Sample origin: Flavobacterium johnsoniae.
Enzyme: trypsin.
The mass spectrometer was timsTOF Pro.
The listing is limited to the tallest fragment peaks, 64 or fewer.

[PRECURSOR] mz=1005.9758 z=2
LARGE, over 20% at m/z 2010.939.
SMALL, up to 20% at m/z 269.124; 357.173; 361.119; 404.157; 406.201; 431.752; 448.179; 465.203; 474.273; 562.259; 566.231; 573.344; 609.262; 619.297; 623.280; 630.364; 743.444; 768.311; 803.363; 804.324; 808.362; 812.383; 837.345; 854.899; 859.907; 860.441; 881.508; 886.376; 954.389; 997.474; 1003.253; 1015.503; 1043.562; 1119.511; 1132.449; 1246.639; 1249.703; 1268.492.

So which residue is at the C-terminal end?
Arginine, i.e. R.

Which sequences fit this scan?
EYLC[Carbamidomethyl]AEAMYHLGVPTTR
Reliability: 99%

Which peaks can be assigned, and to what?
361.12: int C[Carbamidomethyl]AE; 406.20: b3; 431.75: y8-H2O++; 474.27: y4; 566.23: b4; 573.34: y5; 630.36: y6; 743.44: y7; 837.35: b7; 859.91: y15++; 997.47: prec-NH3++; 1043.56: y9; 1268.49: b10; 2010.94: prec

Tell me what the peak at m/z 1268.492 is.
m/z 1268.492 is identified as b10, representing the first 10 residues (EYLCAEAMYH), charge 1+.

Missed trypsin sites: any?
Zero.

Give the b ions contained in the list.
b3, b4, b7 and b10.

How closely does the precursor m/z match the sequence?
The theoretical value, m/z 1005.9742, yields a relative error of +1.6 ppm.